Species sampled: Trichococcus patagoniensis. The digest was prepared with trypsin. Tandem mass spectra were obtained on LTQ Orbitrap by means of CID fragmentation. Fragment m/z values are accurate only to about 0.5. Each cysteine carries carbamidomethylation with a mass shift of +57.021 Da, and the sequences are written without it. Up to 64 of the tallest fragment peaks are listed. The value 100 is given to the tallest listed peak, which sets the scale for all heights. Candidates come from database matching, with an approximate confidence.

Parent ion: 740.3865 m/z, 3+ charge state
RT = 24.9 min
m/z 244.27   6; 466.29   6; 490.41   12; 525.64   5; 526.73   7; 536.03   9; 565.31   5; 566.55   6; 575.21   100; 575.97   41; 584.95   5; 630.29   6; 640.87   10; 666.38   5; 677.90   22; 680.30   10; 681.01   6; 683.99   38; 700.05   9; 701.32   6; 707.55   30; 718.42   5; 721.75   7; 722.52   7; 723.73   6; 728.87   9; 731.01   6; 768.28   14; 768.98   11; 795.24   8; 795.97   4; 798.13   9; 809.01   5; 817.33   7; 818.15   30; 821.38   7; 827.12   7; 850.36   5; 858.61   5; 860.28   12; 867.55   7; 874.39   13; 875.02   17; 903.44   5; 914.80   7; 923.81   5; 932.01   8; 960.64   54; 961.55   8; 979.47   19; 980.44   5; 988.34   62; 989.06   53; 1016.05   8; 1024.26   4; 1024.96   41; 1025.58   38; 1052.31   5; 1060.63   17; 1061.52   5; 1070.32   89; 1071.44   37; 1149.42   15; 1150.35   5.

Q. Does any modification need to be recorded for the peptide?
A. No reportable modification.

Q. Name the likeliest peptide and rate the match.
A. VAEGDIVHRGDPLTEGSIEPK [99%]

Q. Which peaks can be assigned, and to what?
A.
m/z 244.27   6 [unknown]; 466.29   6 [unknown]; 490.41   12 [unknown]; 525.64   5 [unknown]; 526.73   7 [unknown]; 536.03   9 [y10++]; 565.31   5 [unknown]; 566.55   6 [unknown]; 575.21   100 [b11++]; 575.97   41 [unknown]; 584.95   5 [unknown]; 630.29   6 [y6]; 640.87   10 [y18+++]; 666.38   5 [unknown]; 677.90   22 [unknown]; 680.30   10 [b13++]; 681.01   6 [unknown]; 683.99   38 [b7 or y19+++]; 700.05   9 [y13++]; 701.32   6 [unknown]; 707.55   30 [y20+++]; 718.42   5 [unknown]; 721.75   7 [unknown]; 722.52   7 [unknown]; 723.73   6 [unknown]; 728.87   9 [unknown]; 731.01   6 [b14++]; 768.28   14 [y14++]; 768.98   11 [unknown]; 795.24   8 [b15++]; 795.97   4 [unknown]; 798.13   9 [unknown]; 809.01   5 [unknown]; 817.33   7 [unknown]; 818.15   30 [y15++]; 821.38   7 [b8]; 827.12   7 [unknown]; 850.36   5 [unknown]; 858.61   5 [unknown]; 860.28   12 [y8]; 867.55   7 [b17++]; 874.39   13 [y16++]; 875.02   17 [unknown]; 903.44   5 [unknown]; 914.80   7 [unknown]; 923.81   5 [b18++]; 932.01   8 [y17++]; 960.64   54 [y18++]; 961.55   8 [unknown]; 979.47   19 [b19-H2O++]; 980.44   5 [unknown]; 988.34   62 [b19++]; 989.06   53 [unknown]; 1016.05   8 [y19-H2O++]; 1024.26   4 [unknown]; 1024.96   41 [y19++]; 1025.58   38 [unknown]; 1052.31   5 [unknown]; 1060.63   17 [y20++]; 1061.52   5 [unknown]; 1070.32   89 [y10]; 1071.44   37 [y10 iso1]; 1149.42   15 [b11]; 1150.35   5 [b11 iso1].

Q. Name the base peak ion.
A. Ion: b11++. m/z: 575.21. Corresponds to the first 11 residues (VAEGDIVHRGD), charge 2+.

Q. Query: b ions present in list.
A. b8, b11, b13, b14, b15, b17, b18 and b19.

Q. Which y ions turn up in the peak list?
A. y6, y8, y10, y13, y14, y15, y16, y17, y18, y19 and y20.

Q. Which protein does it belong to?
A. DNA-directed RNA polymerase subunit beta' (rpoC, A0A2T5IJC0), residues 1013 to 1033.